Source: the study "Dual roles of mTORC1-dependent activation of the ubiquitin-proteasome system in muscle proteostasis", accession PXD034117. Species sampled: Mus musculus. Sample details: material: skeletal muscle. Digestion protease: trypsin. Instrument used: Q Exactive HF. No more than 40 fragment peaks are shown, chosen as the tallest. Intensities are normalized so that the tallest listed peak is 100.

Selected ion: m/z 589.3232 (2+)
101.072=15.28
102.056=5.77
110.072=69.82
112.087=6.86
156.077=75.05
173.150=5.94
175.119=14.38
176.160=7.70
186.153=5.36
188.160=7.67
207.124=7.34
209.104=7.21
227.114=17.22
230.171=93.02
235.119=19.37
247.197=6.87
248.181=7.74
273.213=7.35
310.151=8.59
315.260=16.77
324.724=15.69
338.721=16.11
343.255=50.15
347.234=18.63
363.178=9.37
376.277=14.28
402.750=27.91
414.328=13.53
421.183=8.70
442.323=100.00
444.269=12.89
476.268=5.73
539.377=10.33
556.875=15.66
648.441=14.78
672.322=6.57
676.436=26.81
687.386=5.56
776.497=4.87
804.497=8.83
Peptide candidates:
1) [+229.1629]-LVPHQM[+15.9949]AH [firm]
Modified residues: a TMT 6/10/11-plex tag on the N-terminus and oxidation on M6
Theoretical neutral mass: 1176.6277 Da
Matched intensity: 79%
Precursor neutral mass: 1176.632 Da
Peaks accounted for: 101.072 -> imm(Q), 110.072 -> imm(H), 156.077 -> y1, 207.124 -> int(PH-CO), 209.104 -> y2-H2O, 227.114 -> y2, 230.171 -> intact tag, 235.119 -> int(PH), 310.151 -> y3-CH4SO, 315.260 -> a1, 338.721 -> b4++, 343.255 -> b1, 363.178 -> int(PHQ), 402.750 -> b5++, 414.328 -> a2, 442.323 -> b2, 476.268 -> b6++, 539.377 -> b3, 648.441 -> a4, 672.322 -> y6-CH4SO, 676.436 -> b4, 776.497 -> a5, 804.497 -> b5